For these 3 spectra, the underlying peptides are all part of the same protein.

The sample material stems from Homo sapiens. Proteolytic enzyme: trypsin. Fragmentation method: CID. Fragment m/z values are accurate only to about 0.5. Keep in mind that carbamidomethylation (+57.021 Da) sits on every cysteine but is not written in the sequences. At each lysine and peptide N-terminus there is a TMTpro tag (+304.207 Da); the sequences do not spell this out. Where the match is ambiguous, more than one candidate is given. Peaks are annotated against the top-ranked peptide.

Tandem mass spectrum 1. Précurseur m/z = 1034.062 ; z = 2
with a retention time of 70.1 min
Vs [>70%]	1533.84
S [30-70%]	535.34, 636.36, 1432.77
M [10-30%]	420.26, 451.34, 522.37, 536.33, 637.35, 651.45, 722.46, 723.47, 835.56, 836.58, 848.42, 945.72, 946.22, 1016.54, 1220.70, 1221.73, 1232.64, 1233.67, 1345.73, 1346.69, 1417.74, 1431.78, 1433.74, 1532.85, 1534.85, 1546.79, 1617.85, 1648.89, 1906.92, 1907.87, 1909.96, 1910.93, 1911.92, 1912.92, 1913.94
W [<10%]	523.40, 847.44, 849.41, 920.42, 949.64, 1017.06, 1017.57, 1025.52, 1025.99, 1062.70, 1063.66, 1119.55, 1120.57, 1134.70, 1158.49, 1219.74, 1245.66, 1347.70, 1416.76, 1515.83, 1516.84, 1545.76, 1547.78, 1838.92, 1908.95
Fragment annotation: 451.34 [y1]; 522.37 [y2]; 651.45 [y3]; 722.46 [y4]; 835.56 [y5]; 1062.70 [y7]; 1220.70 [y9]; 1532.85 [y12]; 420.26 [b1]; 535.34 [b2]; 847.44 [b5]; 1119.55 [b8]; 1232.64 [b9]; 1345.73 [b10]; 1416.76 [b11]; 1545.76 [b12]; 1417.74 [y11-18]; 1515.83 [y12-17]; 523.40 [y2 13C]; 536.33 [b2 13C]; 1221.73 [y9 13C]; 1516.84 [y12-17 13C]
Peptide matches:
  DDPSQSANLLAEAK (99%)

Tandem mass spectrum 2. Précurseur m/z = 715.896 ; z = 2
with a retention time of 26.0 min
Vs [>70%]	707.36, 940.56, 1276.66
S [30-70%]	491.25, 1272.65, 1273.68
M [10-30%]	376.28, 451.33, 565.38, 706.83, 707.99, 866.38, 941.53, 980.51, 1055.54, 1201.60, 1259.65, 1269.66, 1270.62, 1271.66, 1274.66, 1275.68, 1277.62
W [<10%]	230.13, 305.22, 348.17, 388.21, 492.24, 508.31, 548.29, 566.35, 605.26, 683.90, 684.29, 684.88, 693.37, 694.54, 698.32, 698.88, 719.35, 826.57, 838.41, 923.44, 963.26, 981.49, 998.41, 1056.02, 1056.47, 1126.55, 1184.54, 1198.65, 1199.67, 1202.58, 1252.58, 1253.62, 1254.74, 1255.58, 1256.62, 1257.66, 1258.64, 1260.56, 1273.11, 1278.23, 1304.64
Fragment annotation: 451.33 [y1]; 565.38 [y2]; 826.57 [y4]; 940.56 [y5]; 1055.54 [y6]; 376.28 [b1]; 491.25 [b2]; 605.26 [b3]; 719.35 [b4]; 866.38 [b5]; 980.51 [b6]; 548.29 [y2-17]; 923.44 [y5-17]; 838.41 [a5]; 707.36 [prec-18^2]; 492.24 [b2 13C]; 566.35 [y2 13C]; 941.53 [y5 13C]; 981.49 [b6 13C]
Peptide matches:
  ADNNFNK (98%)

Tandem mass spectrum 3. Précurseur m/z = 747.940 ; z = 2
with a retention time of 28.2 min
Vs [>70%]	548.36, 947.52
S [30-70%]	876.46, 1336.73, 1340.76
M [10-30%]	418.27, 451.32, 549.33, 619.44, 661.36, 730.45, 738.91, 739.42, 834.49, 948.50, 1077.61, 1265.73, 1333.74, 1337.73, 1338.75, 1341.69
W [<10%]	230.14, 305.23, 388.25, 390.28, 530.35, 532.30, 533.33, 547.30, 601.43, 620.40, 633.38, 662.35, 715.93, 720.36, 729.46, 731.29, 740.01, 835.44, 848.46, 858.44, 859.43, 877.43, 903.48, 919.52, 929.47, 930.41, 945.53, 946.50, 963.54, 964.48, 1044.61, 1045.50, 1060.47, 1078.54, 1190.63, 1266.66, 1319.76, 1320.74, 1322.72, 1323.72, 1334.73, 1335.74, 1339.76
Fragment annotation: 451.32 [y1]; 548.36 [y2]; 619.44 [y3]; 834.49 [y5]; 963.54 [y6]; 1077.61 [y7]; 418.27 [b1]; 532.30 [b2]; 661.36 [b3]; 876.46 [b5]; 947.52 [b6]; 1044.61 [b7]; 601.43 [y3-18]; 729.46 [y4-18]; 945.53 [y6-18]; 946.50 [y6-17]; 858.44 [b5-18]; 929.47 [b6-18]; 930.41 [b6-17]; 390.28 [a1]; 633.38 [a3]; 720.36 [a4]; 848.46 [a5]; 919.52 [a6]; 730.45 [y4-17 or b4-18]; 738.91 [prec-18^2]; 549.33 [y2 13C]; 620.40 [y3 13C]; 662.35 [b3 13C]; 835.44 [y5 13C]; 877.43 [b5 13C]; 948.50 [b6 13C]; 964.48 [y6 13C]; 1078.54 [y7 13C]
Peptide matches:
  LNESQAPK (99%)

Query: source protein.
Immunoglobulin G-binding protein A (spa, P38507, Staphylococcus aureus).

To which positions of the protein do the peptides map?
LNESQAPK (146-153), ADNNFNK (154-160), DDPSQSANLLAEAK (189-202).

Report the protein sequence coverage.
Residue count: 29 covered of 508 total (6%).